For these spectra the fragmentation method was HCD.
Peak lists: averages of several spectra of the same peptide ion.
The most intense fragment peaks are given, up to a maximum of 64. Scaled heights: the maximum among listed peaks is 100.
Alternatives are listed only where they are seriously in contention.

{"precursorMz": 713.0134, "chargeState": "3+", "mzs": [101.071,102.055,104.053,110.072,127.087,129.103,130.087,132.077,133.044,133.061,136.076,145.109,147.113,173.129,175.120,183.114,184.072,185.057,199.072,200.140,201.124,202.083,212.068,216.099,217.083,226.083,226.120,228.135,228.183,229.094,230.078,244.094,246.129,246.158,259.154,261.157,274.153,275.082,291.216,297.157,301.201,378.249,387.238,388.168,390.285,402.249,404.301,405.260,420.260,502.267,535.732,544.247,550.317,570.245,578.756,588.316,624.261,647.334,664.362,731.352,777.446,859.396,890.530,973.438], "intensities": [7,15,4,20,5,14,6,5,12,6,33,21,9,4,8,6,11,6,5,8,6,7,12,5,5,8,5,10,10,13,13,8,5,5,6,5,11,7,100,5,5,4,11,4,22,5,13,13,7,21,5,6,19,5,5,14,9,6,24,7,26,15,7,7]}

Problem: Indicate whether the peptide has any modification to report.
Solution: Yes, it carries an iTRAQ 4-plex tag on the N-terminus, carbamidomethylation on C9, carbamidomethylation on C13 and an iTRAQ 4-plex tag on K15.

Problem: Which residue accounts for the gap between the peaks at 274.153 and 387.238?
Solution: Gap of 113.085 observed, consistent with residue mass 113.084 for leucine or isoleucine (L/I).

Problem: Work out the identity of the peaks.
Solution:
291.216 → y1
390.285 → y2
550.317 → y3
664.362 → y4
777.446 → y5
890.530 → y6
274.153 → b1
387.238 → b2
502.267 → b3
859.396 → b6
973.438 → b7
647.334 → y4-NH3
246.158 → a1
388.168 → internal NC[+57.0215]I
102.055 → immonium E
133.044 → immonium C(cam)
145.109 → intact tag

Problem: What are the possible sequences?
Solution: [+144.1021]-ELDNNENNC[+57.0215]ILNC[+57.0215]VK[+144.1021]
Reliability: confident, 99%

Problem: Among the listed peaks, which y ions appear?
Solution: y1, y2, y3, y4, y5 and y6.

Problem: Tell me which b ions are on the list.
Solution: b1, b2, b3, b6 and b7.

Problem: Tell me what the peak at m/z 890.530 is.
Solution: mz=890.530; ion=y6; description=the last 6 residues (ILNCVK), charge 1+